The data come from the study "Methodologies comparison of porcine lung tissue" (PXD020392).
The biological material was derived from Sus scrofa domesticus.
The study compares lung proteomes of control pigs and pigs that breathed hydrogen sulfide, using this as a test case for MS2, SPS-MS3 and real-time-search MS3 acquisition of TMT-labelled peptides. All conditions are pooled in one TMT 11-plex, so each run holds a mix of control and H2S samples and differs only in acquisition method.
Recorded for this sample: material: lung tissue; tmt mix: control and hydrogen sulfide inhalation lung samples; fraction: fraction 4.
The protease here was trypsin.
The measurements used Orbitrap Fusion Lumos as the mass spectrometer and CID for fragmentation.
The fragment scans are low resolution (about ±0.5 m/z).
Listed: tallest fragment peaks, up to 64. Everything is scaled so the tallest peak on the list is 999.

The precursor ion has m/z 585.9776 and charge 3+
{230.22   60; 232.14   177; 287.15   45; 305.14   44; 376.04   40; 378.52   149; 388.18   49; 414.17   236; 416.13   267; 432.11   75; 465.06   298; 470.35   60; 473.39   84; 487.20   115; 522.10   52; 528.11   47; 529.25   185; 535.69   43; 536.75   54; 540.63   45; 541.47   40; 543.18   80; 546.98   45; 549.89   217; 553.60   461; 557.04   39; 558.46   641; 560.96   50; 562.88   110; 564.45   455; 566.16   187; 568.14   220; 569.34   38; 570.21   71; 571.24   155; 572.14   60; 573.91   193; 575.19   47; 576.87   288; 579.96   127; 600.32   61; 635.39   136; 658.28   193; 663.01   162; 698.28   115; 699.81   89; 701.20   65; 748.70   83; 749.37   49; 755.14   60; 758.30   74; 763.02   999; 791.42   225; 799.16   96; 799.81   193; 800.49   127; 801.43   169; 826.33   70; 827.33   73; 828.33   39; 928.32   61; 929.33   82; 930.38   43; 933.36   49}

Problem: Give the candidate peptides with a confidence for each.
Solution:
#1 [TMT6plex]-QELTGPSRPEAEGR (confident)

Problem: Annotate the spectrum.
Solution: 232.14 is y2+ +GR, 432.11 is y4+ +AE, 658.28 is y6+ +PE, 635.39 is y12++, 699.81 is y13++ +E, 487.20 is b2+ +[TMT6plex]-QE, 600.32 is b3+ +L, 758.30 is b5+ +TG, 549.89 is b8++ +PSR, 663.01 is b10++ +PE, 698.28 is b11++ +A, 763.02 is b12++ +E, 791.42 is b13++ +G, 414.17 is y4-H2O+, 543.18 is y5-H2O+